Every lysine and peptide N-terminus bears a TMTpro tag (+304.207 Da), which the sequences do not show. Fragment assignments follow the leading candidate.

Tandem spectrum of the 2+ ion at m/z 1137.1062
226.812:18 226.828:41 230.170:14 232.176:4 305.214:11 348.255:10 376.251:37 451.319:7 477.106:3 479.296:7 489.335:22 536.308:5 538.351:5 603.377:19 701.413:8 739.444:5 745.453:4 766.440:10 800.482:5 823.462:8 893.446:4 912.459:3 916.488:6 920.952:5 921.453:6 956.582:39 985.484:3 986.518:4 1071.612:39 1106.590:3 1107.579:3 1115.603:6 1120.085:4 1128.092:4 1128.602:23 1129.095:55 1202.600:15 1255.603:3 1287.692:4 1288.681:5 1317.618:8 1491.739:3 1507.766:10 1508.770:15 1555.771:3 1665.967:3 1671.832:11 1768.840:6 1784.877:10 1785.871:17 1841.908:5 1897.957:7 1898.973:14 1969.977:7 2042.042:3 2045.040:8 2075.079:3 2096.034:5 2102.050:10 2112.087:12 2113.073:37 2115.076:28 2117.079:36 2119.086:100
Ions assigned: 305.214 is intact tag, 348.255 is a(1), 376.251 is b(1), 451.319 is y(1), 489.335 is b(2), 538.351 is y(2), 603.377 is b(3), 701.413 is y(3), 766.440 is b(4), 800.482 is y(4), 823.462 is b(5), 956.582 is y(5), 986.518 is b(6), 1071.612 is y(6), 1128.092 is precursor-H2O 2+, 1202.600 is b(8), 1287.692 is y(8), 1317.618 is b(9), 1507.766 is y(10), 1508.770 is y(10) isotope, 1555.771 is b(11)-NH3, 1784.877 is y(12), 1785.871 is y(12) isotope, 1897.957 is y(13), 1898.973 is y(13) isotope
Top hit: AINYGYTDDRVYSK - 99%
Modified residues: only the fixed ones | Elemental formula: C90[13C]14H159N21[15N]4O31 | Mass error: -0.3 ppm | Intensity explained: 39% | Bond coverage: 12 of 13 | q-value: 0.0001 | Measured neutral mass: 2272.198 Da

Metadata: Digestion protease: trypsin. For these measurements the instrument was Orbitrap Fusion Lumos.